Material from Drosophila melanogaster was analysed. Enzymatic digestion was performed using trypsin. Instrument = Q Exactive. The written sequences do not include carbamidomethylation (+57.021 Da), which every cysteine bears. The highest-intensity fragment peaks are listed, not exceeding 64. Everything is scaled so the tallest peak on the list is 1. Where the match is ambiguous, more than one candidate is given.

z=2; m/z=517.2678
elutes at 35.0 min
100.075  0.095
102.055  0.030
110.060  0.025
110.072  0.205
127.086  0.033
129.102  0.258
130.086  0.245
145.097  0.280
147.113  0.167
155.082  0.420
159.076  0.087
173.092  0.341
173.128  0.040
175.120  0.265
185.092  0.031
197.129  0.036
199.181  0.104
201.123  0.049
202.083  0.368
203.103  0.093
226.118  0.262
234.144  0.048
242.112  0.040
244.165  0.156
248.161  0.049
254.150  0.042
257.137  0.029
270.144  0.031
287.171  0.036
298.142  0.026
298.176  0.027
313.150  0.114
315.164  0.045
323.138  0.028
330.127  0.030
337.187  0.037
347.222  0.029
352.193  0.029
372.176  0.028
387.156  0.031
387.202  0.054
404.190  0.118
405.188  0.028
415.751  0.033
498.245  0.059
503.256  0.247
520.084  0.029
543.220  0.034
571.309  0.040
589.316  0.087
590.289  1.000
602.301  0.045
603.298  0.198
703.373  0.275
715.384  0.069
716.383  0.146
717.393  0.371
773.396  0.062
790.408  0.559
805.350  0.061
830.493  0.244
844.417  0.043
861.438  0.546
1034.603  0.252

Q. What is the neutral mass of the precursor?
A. Computed: 1032.521 Da. Method: (m/z − 1.00728) × 2.

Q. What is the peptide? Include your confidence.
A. ATASLSVNDR
Match probability: 99%

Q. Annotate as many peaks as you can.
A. 145.097 (a2+); 155.082 (b2-H2O+); 159.076 (internal AS); 173.092 (b2+); 173.128 (internal SL-CO); 175.120 (y1+); 201.123 (internal SL); 226.118 (b3-H2O+); 313.150 (b4-H2O+); 352.193 (y6++); 387.156 (y3-NH3+); 404.190 (y3+); 503.256 (y4+); 590.289 (y5+); 703.373 (y6+); 790.408 (y7+); 844.417 (y8-NH3+); 861.438 (y8+)